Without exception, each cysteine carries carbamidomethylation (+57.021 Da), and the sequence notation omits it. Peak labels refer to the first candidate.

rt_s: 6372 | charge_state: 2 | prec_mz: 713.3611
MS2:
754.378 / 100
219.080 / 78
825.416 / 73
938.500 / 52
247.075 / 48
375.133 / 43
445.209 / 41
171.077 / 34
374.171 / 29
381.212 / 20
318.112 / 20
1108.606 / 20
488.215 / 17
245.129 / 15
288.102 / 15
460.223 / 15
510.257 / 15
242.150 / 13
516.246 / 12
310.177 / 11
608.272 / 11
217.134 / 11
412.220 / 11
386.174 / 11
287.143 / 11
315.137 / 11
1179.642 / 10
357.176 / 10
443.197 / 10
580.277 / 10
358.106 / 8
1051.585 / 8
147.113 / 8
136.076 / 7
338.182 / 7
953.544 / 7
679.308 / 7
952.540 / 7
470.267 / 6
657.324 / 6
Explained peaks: 136.076: Y immonium, 147.113: y1+, 217.134: int(PF-CO), 219.080: a2+, 242.150: int(AGL), 245.129: int(PF), 247.075: b2+, 310.177: y2+, 318.112: b3+, 374.171: int(PFE), 375.133: b4+, 381.212: y3+, 445.209: int(APFE), 460.223: a5+, 488.215: b5+, 510.257: y4+, 608.272: int(PFEAY), 657.324: y5+, 754.378: y6+, 825.416: y7+, 938.500: y8+, 1051.585: y9+, 1108.606: y10+, 1179.642: y11+
Assignment: DMAGLLAPFEAYK (confidence 0.99)
Chemical formula: C66H100N14O19S | Calculated mass: 1424.7010 Da | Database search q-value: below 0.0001 | Neutral mass: 1424.708 Da | Residues whose order the peaks leave open: D1-M2

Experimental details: Taxon: Moorella thermoacetica ATCC 39073. Conditions of this sample: strain: ATCC 39073. enzyme=trypsin. Spectra from Orbitrap Fusion Lumos, fragmentation method HCD.